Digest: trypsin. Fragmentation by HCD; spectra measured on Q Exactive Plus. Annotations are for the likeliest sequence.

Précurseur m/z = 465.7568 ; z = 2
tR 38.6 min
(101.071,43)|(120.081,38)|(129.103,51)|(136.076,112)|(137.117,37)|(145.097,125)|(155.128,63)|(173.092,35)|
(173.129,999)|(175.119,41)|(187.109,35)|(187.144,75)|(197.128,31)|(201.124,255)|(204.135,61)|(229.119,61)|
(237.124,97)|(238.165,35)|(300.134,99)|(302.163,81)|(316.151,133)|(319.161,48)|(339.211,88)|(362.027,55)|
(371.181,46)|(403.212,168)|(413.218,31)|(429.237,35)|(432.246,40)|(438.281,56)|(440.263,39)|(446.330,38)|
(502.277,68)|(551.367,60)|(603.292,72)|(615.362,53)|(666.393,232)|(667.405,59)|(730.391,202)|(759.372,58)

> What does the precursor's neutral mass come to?
(m/z − 1.00728) × 2 = 929.499 Da.

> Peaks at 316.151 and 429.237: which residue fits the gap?
The step is 113.086; leucine or isoleucine (L/I) has residue mass 113.084 and matches it.

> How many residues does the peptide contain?
8 residues long.

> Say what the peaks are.
137.117 y1-H2O+; 155.128 y1+; 173.129 a2+; 201.124 b2+; 229.119 internal-LD; 238.165 y2-CH4SO+; 302.163 y2+; 316.151 b3+; 339.211 y3-CH4SO+; 403.212 y3+; 429.237 b4+; 438.281 y4-CH4SO+; 502.277 y4+; 551.367 y5-CH4SO+; 615.362 y5+; 666.393 y6-CH4SO+; 730.391 y6+

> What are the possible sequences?
SLDLVTM[Oxidation]K[Label:13C(6)15N(2)] (0.99)

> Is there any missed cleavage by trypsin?
None present.

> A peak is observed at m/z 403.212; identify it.
m/z 403.212: y3+, the last 3 residues (TMK), charge 1+.